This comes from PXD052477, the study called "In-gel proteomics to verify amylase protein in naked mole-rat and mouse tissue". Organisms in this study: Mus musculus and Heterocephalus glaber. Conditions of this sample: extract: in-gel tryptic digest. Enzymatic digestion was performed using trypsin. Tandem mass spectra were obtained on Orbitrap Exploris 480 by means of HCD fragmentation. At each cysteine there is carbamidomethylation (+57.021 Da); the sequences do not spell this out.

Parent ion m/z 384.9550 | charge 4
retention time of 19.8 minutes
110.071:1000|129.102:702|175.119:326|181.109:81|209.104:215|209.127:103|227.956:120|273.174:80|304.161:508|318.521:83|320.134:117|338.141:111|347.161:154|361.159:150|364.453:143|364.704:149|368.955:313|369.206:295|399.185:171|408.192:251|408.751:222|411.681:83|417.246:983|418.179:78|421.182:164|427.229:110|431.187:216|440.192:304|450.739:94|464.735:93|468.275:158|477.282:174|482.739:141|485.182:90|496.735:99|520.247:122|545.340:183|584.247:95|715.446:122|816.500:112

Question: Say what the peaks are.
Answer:
110.071 → imm H
175.119 → y1
181.109 → a2
209.104 → b2
209.127 → y3^2+
273.174 → y4^2+
304.161 → y2
318.521 → y8^3+
320.134 → b3-18
361.159 → b6^2+
368.955 → p-64^4+
369.206 → p-64^4+ M+1
408.751 → y7^2+
411.681 → b7^2+
417.246 → y3
421.182 → b4-64
431.187 → b8-18^2+
440.192 → b8^2+
468.275 → y8-18^2+
477.282 → y8^2+
485.182 → b4
496.735 → b9^2+
545.340 → y4
584.247 → b5
715.446 → y6
816.500 → y7

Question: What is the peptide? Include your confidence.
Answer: HAEM(ox)VHTGLKLER
Chance of being right: 99%

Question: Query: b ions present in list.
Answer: b2, b4, b5, b6, b7, b8 and b9.

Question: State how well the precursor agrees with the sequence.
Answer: The error is +2.0 ppm relative to the theoretical m/z of 384.9542.

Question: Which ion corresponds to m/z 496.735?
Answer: The peak at m/z 496.735 is b9^2+: the first 9 residues (HAEMVHTGL), charge 2+.

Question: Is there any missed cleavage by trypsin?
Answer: The sequence shows 1: after K10.